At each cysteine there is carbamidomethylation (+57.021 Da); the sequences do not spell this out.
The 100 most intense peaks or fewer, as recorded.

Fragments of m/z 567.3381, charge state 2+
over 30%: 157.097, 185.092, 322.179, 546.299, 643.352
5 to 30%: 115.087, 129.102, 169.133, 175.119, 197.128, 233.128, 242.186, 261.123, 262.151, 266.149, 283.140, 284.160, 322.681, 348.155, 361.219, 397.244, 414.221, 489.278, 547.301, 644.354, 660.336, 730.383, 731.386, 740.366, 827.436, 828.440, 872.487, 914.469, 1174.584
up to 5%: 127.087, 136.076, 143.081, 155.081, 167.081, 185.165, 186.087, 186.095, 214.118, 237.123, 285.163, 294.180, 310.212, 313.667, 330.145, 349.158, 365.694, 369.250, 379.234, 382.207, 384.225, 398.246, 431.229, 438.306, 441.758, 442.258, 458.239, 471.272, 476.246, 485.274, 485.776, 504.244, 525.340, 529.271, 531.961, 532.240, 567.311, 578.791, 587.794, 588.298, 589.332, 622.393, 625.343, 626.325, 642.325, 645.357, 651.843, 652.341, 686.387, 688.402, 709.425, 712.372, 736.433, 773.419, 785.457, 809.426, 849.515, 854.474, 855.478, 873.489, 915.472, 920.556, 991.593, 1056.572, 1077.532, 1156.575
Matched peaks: 129.102 y1-18, 115.087 a2, 143.081 b2, 214.118 b3, 485.274 b9-18(2+), 736.433 y5, 849.515 y6, 920.556 y7, 991.593 y8, 294.180 y2, 485.776 b9-18(2+)+i
Suggested sequence: AAAALK[GG]TVFK (90%)
Chemical formula: C52H88N14O14; Share of listed intensity explained: 7%; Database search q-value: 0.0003; Organism: Phaffia rhodozyma; Measured neutral mass: 1132.662 Da
Apparently also in the isolation window: SPVLKPYSPSPGQVSR (3+), giving 175.119 y1, 185.092 b2, 262.151 y2, 284.160 b3, 361.219 y3, 397.244 b4, 489.278 y4, 525.340 b5, 546.299 y5, 622.393 b6, 643.352 y6, 730.383 y7, 785.457 b7, 827.436 y8, 872.487 b8, 914.469 y9, 1056.572 b10, 1077.532 y10, 1174.584 y11

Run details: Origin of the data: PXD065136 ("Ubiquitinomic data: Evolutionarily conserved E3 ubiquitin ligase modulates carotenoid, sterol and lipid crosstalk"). This sample is of Phaffia rhodozyma origin. Sample details: strain: CBS 6938; material: cells; time: 12 h culture; extract: K-ε-GG ubiquitin remnant peptide enrichment. The digestion used trypsin. MS2 spectra: HCD, acquired on Q Exactive HF-X.